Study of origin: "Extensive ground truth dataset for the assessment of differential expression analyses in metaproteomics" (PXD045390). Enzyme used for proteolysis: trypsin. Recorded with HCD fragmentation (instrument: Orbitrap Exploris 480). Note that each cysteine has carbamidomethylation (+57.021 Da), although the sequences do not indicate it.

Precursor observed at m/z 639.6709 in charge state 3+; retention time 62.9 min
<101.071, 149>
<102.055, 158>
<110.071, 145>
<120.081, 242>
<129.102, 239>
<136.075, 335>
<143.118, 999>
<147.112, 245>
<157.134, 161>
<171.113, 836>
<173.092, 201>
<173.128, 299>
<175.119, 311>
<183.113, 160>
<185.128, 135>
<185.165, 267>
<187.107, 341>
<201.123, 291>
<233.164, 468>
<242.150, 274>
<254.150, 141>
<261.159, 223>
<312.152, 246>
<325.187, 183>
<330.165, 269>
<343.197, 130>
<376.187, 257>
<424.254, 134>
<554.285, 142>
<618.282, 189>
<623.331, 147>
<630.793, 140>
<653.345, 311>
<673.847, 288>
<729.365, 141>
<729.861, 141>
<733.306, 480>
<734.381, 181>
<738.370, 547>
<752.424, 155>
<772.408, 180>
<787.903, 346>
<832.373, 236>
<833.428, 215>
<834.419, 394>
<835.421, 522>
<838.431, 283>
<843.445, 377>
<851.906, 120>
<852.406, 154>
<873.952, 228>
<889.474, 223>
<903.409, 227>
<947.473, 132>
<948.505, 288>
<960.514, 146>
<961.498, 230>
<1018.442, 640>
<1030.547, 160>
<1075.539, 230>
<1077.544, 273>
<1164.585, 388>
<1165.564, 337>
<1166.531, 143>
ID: GLATVETAVDAHVVNQHR
Chance of being right: 0.99
Not ruled out: none in contention
Mods: none
Calculated monoisotopic mass: 1915.9864 Da
Error: +2.3 ppm
Explained intensity: 44%
Bonds covered: 13 of 17
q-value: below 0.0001
Precursor neutral mass: 1915.991 Da
Marked peaks:
175.119	y1
554.285	y4
653.345	y5
752.424	y6
889.474	y7
960.514	y8
1075.539	y9
623.331	y11++
673.847	y12++
738.370	y13++
787.903	y14++
838.431	y15++
873.952	y16++
171.113	b2
242.150	b3
343.197	b4
1165.564	b12
729.365	y13-H2O++
729.861	y13-NH3++
325.187	b4-H2O
424.254	b5-H2O
143.118	a2
312.152	internal TVE-H2O
330.165	internal TVE
101.071	immonium Q
102.055	immonium E
110.071	immonium H